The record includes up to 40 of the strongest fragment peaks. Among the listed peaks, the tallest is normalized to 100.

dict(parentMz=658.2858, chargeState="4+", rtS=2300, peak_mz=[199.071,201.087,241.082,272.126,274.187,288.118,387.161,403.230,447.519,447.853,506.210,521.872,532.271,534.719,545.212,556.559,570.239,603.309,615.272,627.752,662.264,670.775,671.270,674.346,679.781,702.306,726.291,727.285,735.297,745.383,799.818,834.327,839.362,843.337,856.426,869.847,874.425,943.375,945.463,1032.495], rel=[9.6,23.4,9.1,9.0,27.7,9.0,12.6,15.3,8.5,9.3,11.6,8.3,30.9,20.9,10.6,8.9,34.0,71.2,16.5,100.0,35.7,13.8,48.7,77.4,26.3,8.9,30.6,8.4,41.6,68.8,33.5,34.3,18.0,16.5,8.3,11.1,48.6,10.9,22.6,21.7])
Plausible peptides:
1) RDDVESHGDGADSQESAEAAAEEVR [0.99]
Modifications: none | Theoretical neutral mass: 2629.1124 Da | Intensity explained: 89% | Bond coverage: 19 of 24 | Measured neutral mass: 2629.114 Da | Order not shown by the fragments: R1-D3, V4-E5, G8-D9, V24-R25
What each peak is: 274.187 is y_2; 403.230 is y_3; 532.271 is y_4; 603.309 is y_5; 674.346 is y_6; 745.383 is y_7; 874.425 is y_8; 945.463 is y_9; 1032.495 is y_10; 387.161 is b_3; 615.272 is b_5; 702.306 is b_6; 839.362 is b_7; 506.210 is b_9 2+; 534.719 is b_10 2+; 570.239 is b_11 2+; 627.752 is b_12 2+; 671.270 is b_13 2+; 447.853 is b_13 3+; 735.297 is b_14 2+; 799.818 is b_15 2+; 843.337 is b_16 2+; 943.375 is b_18 2+; 662.264 is b_13-H2O 2+; 726.291 is b_14-H2O 2+; 834.327 is b_16-H2O 2+; 869.847 is b_17-H2O 2+; 201.087 is internal-AE; 272.126 is internal-AEA; 288.118 is internal-ESA

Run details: In terms of species, the sample is from Cupriavidus metallidurans CH34. Conditions of this sample: medium: Tris-buffered mineral salt medium with sodium gluconate. Proteolytic enzyme: trypsin. Acquisition details: instrument Orbitrap Exploris 480, fragmentation HCD.